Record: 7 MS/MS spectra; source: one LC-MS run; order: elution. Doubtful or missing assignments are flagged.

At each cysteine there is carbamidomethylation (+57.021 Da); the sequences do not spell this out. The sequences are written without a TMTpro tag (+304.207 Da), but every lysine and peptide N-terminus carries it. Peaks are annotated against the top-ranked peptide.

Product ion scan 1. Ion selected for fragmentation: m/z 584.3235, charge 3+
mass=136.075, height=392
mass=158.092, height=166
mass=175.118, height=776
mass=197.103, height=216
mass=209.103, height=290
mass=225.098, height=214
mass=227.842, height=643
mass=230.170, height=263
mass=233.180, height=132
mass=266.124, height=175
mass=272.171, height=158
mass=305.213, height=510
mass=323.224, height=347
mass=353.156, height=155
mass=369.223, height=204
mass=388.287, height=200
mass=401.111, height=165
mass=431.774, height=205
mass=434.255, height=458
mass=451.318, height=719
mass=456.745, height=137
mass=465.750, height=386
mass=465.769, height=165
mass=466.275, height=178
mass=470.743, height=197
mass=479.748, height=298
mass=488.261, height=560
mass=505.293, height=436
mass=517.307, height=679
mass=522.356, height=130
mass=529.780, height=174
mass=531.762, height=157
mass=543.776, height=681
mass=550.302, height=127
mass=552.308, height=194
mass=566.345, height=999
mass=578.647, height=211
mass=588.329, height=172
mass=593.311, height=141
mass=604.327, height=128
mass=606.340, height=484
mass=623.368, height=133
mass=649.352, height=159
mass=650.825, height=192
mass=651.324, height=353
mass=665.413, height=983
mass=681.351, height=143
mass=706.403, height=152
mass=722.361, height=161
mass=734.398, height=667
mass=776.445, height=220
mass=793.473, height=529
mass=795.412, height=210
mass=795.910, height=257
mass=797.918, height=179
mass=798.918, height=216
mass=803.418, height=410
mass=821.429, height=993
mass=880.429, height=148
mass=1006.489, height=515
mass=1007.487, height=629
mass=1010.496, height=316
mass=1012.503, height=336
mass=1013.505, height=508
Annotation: y1 +K at 451.318; y2 +D at 566.345; y3 +V at 665.413; y4 +Q at 793.473; y5 2+ +H at 465.769; b1 +E at 434.255; b2 +A at 505.293; b3 +T at 606.340; b4 +Q at 734.398; b5 +S at 821.429; b6 2+ +H at 479.748; b7 2+ +Q at 543.776; b8 2+ +V at 593.311; b9 2+ +D at 650.825; y4-NH3 at 776.445; b3-H2O at 588.329; b5-H2O at 803.418; b6-H2O 2+ at 470.743; a4 at 706.403; parent-NH3 3+ at 578.647; internal SH-CO at 197.103; internal SH at 225.098; internal HQ at 266.124; internal QSH at 353.156; cleaved tag at 305.213; y5 2+ 13C at 466.275
Match: EATQSHQVDK
Confidence in the match: firm, 99%
PTMs: only the fixed ones
Chemical formula: C62[13C]14H125N17[15N]4O25
Organism: Homo sapiens
Observed mass: 1749.949 Da

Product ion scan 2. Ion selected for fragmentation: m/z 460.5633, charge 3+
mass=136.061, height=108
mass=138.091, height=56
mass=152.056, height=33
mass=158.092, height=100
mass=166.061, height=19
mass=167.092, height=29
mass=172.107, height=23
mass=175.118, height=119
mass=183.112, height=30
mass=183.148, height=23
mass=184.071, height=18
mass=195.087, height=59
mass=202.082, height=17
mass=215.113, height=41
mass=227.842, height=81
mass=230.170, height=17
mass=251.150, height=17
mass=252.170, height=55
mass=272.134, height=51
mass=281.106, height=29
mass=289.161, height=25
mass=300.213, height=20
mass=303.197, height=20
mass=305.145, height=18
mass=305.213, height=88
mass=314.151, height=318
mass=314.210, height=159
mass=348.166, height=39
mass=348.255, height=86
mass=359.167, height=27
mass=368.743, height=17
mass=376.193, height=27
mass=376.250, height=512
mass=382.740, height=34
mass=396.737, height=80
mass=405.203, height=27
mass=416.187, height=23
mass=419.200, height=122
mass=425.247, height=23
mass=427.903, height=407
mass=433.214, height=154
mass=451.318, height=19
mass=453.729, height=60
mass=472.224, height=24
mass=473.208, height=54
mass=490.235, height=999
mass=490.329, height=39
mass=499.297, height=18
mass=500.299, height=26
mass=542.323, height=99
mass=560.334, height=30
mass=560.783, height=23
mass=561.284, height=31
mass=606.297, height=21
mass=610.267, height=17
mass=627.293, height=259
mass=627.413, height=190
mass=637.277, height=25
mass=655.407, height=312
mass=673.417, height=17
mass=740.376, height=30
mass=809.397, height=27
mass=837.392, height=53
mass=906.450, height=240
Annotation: y1 +R at 175.118; y3 +GG at 289.161; y4 +S at 376.193; y5 +G at 433.214; y6 +G at 490.235; y7 +H at 627.293; y7 2+ at 314.151; y8 +I at 740.376; b1 +A at 376.250; y1-NH3 at 158.092; y2-NH3 at 215.113; y3-NH3 at 272.134; y4-NH3 at 359.167; y5-NH3 at 416.187; y6-H2O at 472.224; y6-NH3 at 473.208; y7-NH3 at 610.267; y7-H2O 2+ at 305.145; y9-H3PO4 at 809.397; y9-H3PO4 2+ at 405.203; y10-H3PO4 at 906.450; y10-H3PO4 2+ at 453.729; b3-H3PO4 at 542.323; b4-H3PO4 at 655.407; b5-H3PO4 2+ at 396.737; b6-H3PO4 2+ at 425.247; a1 at 348.255; parent-H3PO4 3+ at 427.903; internal HG-CO at 167.092; internal GGS-H2O at 184.071; internal HG at 195.087; internal GGS at 202.082; internal IH at 251.150; cleaved tag at 305.213
Match: APS[Phospho]IHGGSGGR
Confidence in the match: firm, 99%
PTMs: phosphorylation on S3
Chemical formula: C48[13C]7H92N17[15N]2O20P
Organism: Homo sapiens
Observed mass: 1378.668 Da

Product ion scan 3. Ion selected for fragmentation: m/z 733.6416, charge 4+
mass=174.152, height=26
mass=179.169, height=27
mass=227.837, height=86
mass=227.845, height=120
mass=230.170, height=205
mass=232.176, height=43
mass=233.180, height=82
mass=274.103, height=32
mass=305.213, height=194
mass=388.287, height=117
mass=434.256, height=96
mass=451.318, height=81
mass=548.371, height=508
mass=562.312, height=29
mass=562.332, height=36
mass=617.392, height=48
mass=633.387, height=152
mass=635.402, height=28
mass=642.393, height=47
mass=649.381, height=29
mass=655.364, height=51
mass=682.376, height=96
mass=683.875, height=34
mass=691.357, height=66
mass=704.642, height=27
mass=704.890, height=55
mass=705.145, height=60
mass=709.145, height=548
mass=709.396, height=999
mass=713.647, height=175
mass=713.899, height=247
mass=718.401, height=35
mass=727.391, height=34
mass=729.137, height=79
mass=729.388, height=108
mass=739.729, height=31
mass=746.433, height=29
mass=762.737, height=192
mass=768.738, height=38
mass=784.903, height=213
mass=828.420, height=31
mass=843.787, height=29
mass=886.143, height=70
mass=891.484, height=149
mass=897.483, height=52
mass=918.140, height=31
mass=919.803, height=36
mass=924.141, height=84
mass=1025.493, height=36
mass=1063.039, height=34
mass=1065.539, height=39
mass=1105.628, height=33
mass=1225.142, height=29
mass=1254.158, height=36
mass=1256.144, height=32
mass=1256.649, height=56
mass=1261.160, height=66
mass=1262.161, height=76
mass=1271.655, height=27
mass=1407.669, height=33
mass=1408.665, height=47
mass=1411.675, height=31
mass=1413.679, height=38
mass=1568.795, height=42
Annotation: y1 +K at 451.318; y2 +P at 548.371; y6 2+ at 682.376; b1 +E at 434.256; b2 +Q at 562.312; b3 +E at 691.357; b4 2+ +K at 562.332; b6 2+ +GE at 655.364; b7 2+ +G at 683.875; b8 2+ +S at 727.391; b9 +D at 1568.795; b9 2+ at 784.903; b10 2+ +S at 828.420; b12 3+ +KE at 739.729; y3-H3PO4 at 617.392; y4-H3PO4 at 746.433; y6-H3PO4 2+ at 633.387; parent-H3PO4 4+ at 709.145; parent-H2O 4+ at 729.137; parent-NH3 4+ at 729.388; internal EGS at 274.103; internal SKE at 649.381; cleaved tag at 305.213; parent-H3PO4 4+ 13C at 709.396
Match: EQEKGEGSDSKES[Phospho]PK
Confidence in the match: good, 95%
Competing matches: EQEKGEGSDS[Phospho]KESPK [speculative, 5%]
PTMs: phosphorylation on S13
Chemical formula: C97[13C]28H208N23[15N]8O45P
Organism: Homo sapiens
Observed mass: 2930.537 Da

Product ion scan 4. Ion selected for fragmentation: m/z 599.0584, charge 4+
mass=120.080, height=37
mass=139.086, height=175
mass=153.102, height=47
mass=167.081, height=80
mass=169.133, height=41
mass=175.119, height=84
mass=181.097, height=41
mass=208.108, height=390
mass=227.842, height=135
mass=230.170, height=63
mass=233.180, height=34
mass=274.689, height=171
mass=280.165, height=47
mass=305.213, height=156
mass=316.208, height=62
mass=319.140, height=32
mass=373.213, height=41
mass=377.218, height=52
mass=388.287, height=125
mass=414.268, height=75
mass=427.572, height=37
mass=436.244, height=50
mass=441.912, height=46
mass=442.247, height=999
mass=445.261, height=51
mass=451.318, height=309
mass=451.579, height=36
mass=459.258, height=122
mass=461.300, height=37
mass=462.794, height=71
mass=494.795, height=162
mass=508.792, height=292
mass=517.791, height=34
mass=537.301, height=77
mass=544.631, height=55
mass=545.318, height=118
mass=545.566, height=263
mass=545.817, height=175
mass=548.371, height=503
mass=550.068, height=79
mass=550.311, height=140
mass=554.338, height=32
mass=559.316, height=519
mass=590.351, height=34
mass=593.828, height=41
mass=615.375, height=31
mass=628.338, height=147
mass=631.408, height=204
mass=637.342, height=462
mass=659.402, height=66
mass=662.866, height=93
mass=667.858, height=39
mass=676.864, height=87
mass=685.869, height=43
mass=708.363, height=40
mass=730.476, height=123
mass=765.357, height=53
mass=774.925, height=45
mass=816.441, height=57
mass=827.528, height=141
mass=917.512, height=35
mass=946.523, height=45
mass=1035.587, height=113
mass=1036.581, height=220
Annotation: y1 +K at 451.318; y2 +P at 548.371; y2 2+ at 274.689; b6 at 917.512; b6 2+ at 459.258; b7 2+ +V at 508.792; b8 2+ +T at 559.316; y3-H3PO4 at 631.408; y3-H3PO4 2+ at 316.208; y4-H3PO4 at 730.476; y5-H3PO4 at 827.528; y5-H3PO4 2+ at 414.268; y6-H3PO4 2+ at 462.794; b8-H2O 2+ at 550.311; b9-H2O 2+ at 593.828; b10-H3PO4 2+ at 637.342; b11-H3PO4 2+ at 685.869; cleaved tag at 305.213
Match: RPGNSTVTSS[Phospho]PPVT[Phospho]PK
Confidence in the match: tentative, 40%
Competing matches: RPGNSTVTS[Phospho]SPPVT[Phospho]PK [speculative, 30%]; RPGNSTVT[Phospho]SSPPVT[Phospho]PK [speculative, 25%]
Organism: Homo sapiens
Observed mass: 2392.204 Da

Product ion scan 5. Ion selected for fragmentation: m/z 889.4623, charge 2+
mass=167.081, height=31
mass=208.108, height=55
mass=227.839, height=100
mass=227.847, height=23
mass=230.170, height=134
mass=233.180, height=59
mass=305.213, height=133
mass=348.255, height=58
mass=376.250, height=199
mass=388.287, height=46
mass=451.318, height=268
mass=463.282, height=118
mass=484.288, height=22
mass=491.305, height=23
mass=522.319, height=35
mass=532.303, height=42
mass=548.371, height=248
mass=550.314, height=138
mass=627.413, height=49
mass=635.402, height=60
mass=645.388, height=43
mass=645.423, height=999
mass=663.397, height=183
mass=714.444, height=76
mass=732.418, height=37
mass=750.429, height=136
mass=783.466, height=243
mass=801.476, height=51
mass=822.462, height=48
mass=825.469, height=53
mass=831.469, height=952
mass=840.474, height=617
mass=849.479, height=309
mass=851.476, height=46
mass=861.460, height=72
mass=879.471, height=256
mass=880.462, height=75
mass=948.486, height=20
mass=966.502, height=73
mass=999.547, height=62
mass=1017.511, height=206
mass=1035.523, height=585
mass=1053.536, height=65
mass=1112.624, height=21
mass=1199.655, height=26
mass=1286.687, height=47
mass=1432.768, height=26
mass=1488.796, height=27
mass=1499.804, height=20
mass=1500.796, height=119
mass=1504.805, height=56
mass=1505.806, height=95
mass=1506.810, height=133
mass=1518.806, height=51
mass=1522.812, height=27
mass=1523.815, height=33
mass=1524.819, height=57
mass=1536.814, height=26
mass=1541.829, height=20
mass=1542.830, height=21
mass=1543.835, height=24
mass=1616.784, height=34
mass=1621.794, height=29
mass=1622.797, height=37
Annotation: y1 +K at 451.318; y2 +P at 548.371; y3 +P at 645.423; b1 +A at 376.250; b2 +S at 463.282; b3 +S at 550.314; b4 +L at 663.397; b5 +S at 750.429; b6 +E at 879.471; b7 +S at 966.502; y3-H2O at 627.413; y4-H3PO4 at 714.444; y5-H3PO4 at 801.476; b3-H2O at 532.303; b4-H2O at 645.388; b5-H2O at 732.418; b6-H2O at 861.460; b7-H2O at 948.486; b8-H3PO4 at 1035.523; a1 at 348.255; a3 at 522.319; a4 at 635.402; a6 at 851.476; parent-H3PO4 2+ at 840.474; parent-H2O 2+ at 880.462; cleaved tag at 305.213
Match: ASSLSESS[Phospho]PPK
Confidence in the match: firm, 99%
PTMs: phosphorylation on S8
Chemical formula: C61[13C]14H127N14[15N]4O28P
Organism: Homo sapiens
Observed mass: 1776.910 Da

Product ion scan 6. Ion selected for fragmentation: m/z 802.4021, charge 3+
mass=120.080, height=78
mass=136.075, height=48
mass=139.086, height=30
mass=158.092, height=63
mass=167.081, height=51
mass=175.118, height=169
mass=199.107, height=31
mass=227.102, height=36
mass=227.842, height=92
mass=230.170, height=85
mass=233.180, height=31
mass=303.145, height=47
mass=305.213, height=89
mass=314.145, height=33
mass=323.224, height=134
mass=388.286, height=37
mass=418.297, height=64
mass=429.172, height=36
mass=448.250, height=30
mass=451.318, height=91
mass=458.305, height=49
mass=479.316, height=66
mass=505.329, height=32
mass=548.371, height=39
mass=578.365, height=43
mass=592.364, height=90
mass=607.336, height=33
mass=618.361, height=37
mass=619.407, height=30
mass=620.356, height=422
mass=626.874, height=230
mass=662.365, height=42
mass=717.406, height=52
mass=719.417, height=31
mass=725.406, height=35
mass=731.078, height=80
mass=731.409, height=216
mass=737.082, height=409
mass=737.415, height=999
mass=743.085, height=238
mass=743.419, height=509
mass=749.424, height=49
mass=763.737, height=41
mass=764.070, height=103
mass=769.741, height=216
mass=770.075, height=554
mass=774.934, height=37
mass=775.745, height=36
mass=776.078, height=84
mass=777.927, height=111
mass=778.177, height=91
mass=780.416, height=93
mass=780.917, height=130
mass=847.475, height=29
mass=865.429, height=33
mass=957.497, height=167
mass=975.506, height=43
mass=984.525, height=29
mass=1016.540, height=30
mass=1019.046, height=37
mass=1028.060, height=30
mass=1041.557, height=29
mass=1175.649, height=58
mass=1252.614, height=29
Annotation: y1 +R at 175.118; y4 +SVS at 448.250; b6 2+ at 479.316; b8 2+ +PE at 592.364; y1-NH3 at 158.092; y7-H3PO4 at 731.409; y9-H3PO4 at 957.497; b9-H3PO4 2+ at 626.874; parent-H3PO4 3+ at 769.741; cleaved tag at 305.213; parent-H3PO4 3+ 13C at 770.075
Match: RLGGLRPES[Phospho]PES[Phospho]LTSVSR
Confidence in the match: tentative, 40%
Competing matches: RLGGLRPES[Phospho]PESLT[Phospho]SVSR [speculative, 35%]; RLGGLRPES[Phospho]PESLTSVS[Phospho]R [speculative, 10%]; RLGGLRPES[Phospho]PESLTS[Phospho]VSR [speculative, 5%]
Organism: Homo sapiens
Observed mass: 2404.184 Da

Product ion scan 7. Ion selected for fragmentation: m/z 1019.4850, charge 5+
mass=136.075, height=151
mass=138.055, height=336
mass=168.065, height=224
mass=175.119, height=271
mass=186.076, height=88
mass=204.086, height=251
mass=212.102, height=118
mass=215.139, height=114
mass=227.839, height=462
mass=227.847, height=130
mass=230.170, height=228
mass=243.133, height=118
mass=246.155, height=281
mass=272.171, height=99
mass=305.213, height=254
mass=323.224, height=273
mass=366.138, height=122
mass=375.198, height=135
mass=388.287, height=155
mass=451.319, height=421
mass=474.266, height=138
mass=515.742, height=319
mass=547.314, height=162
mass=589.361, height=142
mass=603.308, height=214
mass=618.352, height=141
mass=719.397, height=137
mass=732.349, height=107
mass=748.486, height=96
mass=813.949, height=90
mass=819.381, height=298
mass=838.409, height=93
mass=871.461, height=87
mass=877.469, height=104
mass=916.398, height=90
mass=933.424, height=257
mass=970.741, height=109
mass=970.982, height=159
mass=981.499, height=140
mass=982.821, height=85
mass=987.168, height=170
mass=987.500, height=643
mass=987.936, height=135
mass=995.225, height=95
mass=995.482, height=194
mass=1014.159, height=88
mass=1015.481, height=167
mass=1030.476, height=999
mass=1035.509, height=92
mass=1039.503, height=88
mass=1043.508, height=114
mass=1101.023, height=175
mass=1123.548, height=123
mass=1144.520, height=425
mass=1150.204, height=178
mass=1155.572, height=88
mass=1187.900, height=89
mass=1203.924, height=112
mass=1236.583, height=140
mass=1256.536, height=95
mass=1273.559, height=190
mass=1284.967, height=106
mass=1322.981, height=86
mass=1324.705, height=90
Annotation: y1 +R at 175.119; y2 +A at 246.155; y3 +E at 375.198; y4 +V at 474.266; y5 +E at 603.308; y6 +E at 732.349; y7 +S at 819.381; y8 +N at 933.424; y9 +P at 1030.476; y9 2+ at 515.742; y10 +N at 1144.520; y11 +E at 1273.559; b2 +NQ at 547.314; b3 +A at 618.352; b4 +T at 719.397; b6 +SA at 877.469; b10 2+ at 813.949; b11 2+ +D at 871.461; b14 2+ +NDD at 1043.508; b15 2+ +D at 1101.023; b25 3+ at 1236.583; y8-NH3 at 916.398; y11-NH3 at 1256.536; internal NP at 212.102; internal TI at 215.139; internal IE at 243.133; imm. Y at 136.075; cleaved tag at 305.213
Match: NQATSATSEKDNDDDQS[Phospho]DKGTYTIELENPNSEEVEAR
Confidence in the match: tentative, 40%
Competing matches: NQATSATSEKDNDDDQSDKGTYT[Phospho]IELENPNSEEVEAR [speculative, 30%]; NQATSATSEKDNDDDQSDKGT[Phospho]YTIELENPNSEEVEAR [speculative, 25%]
Organism: Homo sapiens
Observed mass: 5092.389 Da

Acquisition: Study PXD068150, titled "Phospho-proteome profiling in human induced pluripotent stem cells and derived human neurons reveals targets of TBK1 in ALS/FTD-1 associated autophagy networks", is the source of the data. Origin (species): Homo sapiens. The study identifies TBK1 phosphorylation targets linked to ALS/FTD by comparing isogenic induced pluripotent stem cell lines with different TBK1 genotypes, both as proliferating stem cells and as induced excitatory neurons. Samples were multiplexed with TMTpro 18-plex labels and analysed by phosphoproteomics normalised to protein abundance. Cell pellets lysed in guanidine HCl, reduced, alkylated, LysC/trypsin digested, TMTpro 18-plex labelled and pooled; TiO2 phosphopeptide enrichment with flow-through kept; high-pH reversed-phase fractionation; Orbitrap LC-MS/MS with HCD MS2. Sample details: method: TMTpro 18-plex, Orbitrap HCD MS2. Cleaved with trypsin. The technique used to fragment the peptides was HCD.